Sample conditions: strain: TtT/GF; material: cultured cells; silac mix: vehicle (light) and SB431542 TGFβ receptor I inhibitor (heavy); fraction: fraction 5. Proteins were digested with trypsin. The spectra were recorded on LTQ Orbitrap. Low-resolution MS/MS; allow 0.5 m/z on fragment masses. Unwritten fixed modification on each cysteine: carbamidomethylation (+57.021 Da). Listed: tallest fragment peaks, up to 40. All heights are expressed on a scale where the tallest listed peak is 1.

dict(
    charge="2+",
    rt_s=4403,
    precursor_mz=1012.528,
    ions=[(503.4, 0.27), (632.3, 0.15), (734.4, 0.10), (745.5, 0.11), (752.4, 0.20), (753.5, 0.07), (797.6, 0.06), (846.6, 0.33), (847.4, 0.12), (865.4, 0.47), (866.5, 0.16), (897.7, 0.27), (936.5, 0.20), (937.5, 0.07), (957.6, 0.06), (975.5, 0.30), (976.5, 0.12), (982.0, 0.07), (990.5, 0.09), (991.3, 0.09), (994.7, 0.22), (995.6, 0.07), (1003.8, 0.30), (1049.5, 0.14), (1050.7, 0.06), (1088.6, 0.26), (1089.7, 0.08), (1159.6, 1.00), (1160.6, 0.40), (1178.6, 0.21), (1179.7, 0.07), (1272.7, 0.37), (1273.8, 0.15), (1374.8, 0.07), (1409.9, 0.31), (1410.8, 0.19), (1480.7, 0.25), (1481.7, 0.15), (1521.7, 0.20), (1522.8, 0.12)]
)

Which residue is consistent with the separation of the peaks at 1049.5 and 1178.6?
Gap: 129.1 | Match: glutamate (E) | Residue mass: 129.0

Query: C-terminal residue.
R, that is, arginine.

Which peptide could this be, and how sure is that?
TEAEIAHIALETLEGHQR(+6)
Match confidence: 0.99

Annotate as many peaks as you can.
503.4 y4+ | 632.3 y5+ | 734.4 b7-H2O+ | 745.5 y6+ | 752.4 b7+ | 753.5 b7+ iso1 | 797.6 y14++ | 846.6 y7+ | 865.4 b8+ | 866.5 b8+ iso1 | 897.7 y16++ | 936.5 b9+ | 937.5 b9+ iso1 | 975.5 y8+ | 976.5 y8+ iso1 | 1003.8 precursor-H2O++ | 1049.5 b10+ | 1050.7 b10+ iso1 | 1088.6 y9+ | 1089.7 y9+ iso1 | 1159.6 y10+ | 1160.6 y10+ iso1 | 1178.6 b11+ | 1179.7 b11+ iso1 | 1272.7 y11+ | 1273.8 y11+ iso1 | 1374.8 b13-H2O+ | 1409.9 y12+ | 1410.8 y12+ iso1 | 1480.7 y13+ | 1481.7 y13+ iso1 | 1521.7 b14+ | 1522.8 b14+ iso1

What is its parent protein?
Flotillin-1 (Flot1, O08917), residues 92 to 109; it is shared, with other genes numbering 1.

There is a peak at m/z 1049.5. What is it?
It is b10+ at m/z 1049.5: the first 10 residues (TEAEIAHIAL), charge 1+.

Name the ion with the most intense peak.
The ion at m/z 1159.6 is y10+, corresponding to the last 10 residues (ALETLEGHQR), charge 1+.

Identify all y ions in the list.
y4, y5, y6, y7, y8, y9, y10, y11, y12, y13, y14 and y16.